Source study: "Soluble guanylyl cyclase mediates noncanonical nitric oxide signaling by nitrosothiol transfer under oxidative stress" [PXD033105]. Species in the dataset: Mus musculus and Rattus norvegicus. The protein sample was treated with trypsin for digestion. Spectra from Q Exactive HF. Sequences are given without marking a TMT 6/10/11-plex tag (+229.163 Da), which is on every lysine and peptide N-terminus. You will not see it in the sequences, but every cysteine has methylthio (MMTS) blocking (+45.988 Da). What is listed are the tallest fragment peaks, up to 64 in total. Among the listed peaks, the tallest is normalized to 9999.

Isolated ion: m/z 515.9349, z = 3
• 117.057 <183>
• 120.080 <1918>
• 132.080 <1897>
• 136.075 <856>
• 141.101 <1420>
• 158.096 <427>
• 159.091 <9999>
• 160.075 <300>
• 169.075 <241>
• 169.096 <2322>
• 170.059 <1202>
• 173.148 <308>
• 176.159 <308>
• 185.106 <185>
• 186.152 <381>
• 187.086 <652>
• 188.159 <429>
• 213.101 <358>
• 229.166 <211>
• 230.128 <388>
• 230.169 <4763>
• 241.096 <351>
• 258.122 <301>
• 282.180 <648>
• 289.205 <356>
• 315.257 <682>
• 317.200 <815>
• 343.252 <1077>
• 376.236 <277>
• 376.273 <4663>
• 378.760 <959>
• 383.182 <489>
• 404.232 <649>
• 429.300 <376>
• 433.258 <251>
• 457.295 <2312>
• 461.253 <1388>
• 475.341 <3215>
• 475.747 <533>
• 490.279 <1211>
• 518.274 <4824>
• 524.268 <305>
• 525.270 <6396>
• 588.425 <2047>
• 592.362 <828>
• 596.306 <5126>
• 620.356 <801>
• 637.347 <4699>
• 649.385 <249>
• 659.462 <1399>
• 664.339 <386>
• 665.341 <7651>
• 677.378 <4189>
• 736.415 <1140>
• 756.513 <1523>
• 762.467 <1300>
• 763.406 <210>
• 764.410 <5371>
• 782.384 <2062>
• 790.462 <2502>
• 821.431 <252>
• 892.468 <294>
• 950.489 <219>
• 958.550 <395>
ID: SSGGFVWACK, almost certain, 99%
Modifications: only the fixed ones; Calculated mass: 1544.7885 Da; Precursor error: -3.7 ppm; Matched intensity: 63%; Cleavages seen: 9 of 9; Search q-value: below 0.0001; Stretches of unproven order: none
Fragment matches: W immonium 159.091; b(5) 665.341; y(2) 525.270; b(6) 764.410; y(3) 596.306; b(4) 518.274; tag ion 230.169; a(5) 637.347; y(1) 376.273; y(4) 782.384; F immonium 120.080; b(3) 461.253; a(4) 490.279; a(6) 736.415; b(1) 317.200; b(2) 404.232; y(4)-17(2+) 383.182; int WA-28 230.128; a(1) 289.205; int WA 258.122; a(2) 376.236; a(3) 433.258; b(7) 950.489
Apparently also in the isolation window: LNYGIPAIVK [z=3] - b(2) 457.295; y(2) 475.341; y(3) 588.425; b(3) 620.356; y(4) 659.462; b(4) 677.378; y(5) 756.513; b(5) 790.462; b(7) 958.550